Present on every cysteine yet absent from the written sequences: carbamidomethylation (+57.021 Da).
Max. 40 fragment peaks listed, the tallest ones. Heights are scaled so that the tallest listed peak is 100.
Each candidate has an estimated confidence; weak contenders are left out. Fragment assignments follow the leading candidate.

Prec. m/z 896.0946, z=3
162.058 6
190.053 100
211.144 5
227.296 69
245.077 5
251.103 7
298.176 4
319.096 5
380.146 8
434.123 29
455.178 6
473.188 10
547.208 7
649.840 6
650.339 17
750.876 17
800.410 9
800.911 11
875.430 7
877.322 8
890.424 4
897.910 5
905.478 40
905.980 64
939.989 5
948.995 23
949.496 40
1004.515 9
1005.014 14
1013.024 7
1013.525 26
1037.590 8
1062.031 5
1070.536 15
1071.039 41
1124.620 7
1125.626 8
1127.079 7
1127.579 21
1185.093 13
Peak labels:
- a1, 162.058
- b1, 190.053
- internal PL, 211.144
- internal ED, 245.077
- internal SPL, 298.176
- b2, 319.096
- b3, 434.123
- internal EDLD, 473.188
- b4, 547.208
- y14²⁺, 750.876
- y15²⁺, 800.410
- y15²⁺ iso1, 800.911
- b7, 877.322
- p-NH3³⁺, 890.424
- y17²⁺, 905.478
- y17²⁺ iso1, 905.980
- y18-H2O²⁺, 939.989
- y18²⁺, 948.995
- y18²⁺ iso1, 949.496
- y19-NH3²⁺, 1004.515
- y19-NH3²⁺ iso1, 1005.014
- y19²⁺, 1013.024
- y9, 1037.590
- y20-NH3²⁺, 1062.031
- y20²⁺, 1070.536
- y10, 1124.620
- y10 iso1, 1125.626
- y21²⁺, 1127.079
Best hit: [Acetyl]-M[Oxidation]EDLDQSPLVSSSDSPPRPQPAFK [highly likely]
Mods: acetylation on the N-terminus and oxidation on M1
Calculated mass: 2685.2592 Da
Error: +1.0 ppm
Species: Homo sapiens
Observed mass: 2685.262 Da
Stretches of unproven order: P8-L9, S11-D14, P16-K24

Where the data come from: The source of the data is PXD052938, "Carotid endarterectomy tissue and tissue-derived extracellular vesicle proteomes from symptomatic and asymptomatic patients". In terms of species, the sample is from Homo sapiens. Proteins were digested with trypsin. Measured on Orbitrap Exploris 480 (HCD).